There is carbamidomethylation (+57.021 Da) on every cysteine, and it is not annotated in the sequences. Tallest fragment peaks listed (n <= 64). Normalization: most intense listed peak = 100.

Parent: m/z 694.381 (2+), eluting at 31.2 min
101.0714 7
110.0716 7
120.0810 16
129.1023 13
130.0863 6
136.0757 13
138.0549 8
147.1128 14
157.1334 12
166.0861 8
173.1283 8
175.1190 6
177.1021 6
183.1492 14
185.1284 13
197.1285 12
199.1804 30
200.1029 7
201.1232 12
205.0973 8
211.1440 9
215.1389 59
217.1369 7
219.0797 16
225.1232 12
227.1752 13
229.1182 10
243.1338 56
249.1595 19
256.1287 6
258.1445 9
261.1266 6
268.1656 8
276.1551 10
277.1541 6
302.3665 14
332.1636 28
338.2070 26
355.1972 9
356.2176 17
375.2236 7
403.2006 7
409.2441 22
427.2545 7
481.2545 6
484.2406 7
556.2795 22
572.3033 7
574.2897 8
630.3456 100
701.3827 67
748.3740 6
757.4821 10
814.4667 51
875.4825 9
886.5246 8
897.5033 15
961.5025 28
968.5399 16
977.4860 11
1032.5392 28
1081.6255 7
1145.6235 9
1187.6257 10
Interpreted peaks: y(1) +K at 147.1128 | y(2) +E at 276.1551 | y(3) +V at 375.2236 | y(6) +PSA at 630.3456 | y(7) +A at 701.3827 | y(8) +L at 814.4667 | y(9) +M(+15.99) at 961.5025 | y(9)++ at 481.2545 | y(10) +A at 1032.5392 | y(11) +L at 1145.6235 | b(2) +EI at 243.1338 | b(3) +L at 356.2176 | b(4) +A at 427.2545 | b(5) +M(+15.99) at 574.2897 | y(1)-H2O at 129.1023 | y(1)-NH3 at 130.0863 | y(2)-H2O at 258.1445 | y(9)-CH4SO at 897.5033 | y(10)-CH4SO at 968.5399 | y(11)-CH4SO at 1081.6255 | b(2)-H2O at 225.1232 | b(3)-H2O at 338.2070 | b(4)-H2O at 409.2441 | b(5)-H2O at 556.2795 | a(2) at 215.1389 | int. LA-CO at 157.1334 | int. LA at 185.1284 | int. IL-CO at 199.1804 | int. VE-CO at 201.1232 | int. AM(+15.99) at 219.0797 | int. IL at 227.1752 | int. VE at 229.1182 | int. APS at 256.1287 | int. M(+15.99)L at 261.1266 | int. LAM(+15.99) at 332.1636 | int. PSAV at 355.1972 | int. AM(+15.99)LA at 403.2006 | int. PSAVE at 484.2406
Interpretation: EILAM(+15.99)LAPSAVEK (high)
Molecular formula: C61H106N14O20S
Stretches of unproven order: E1-I2, P8-A10

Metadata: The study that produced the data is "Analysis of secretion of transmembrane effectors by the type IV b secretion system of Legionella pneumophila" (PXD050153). Material from Legionella pneumophila was analysed. Enzymatic digestion was performed using trypsin. Instrument and fragmentation method: Q Exactive, HCD.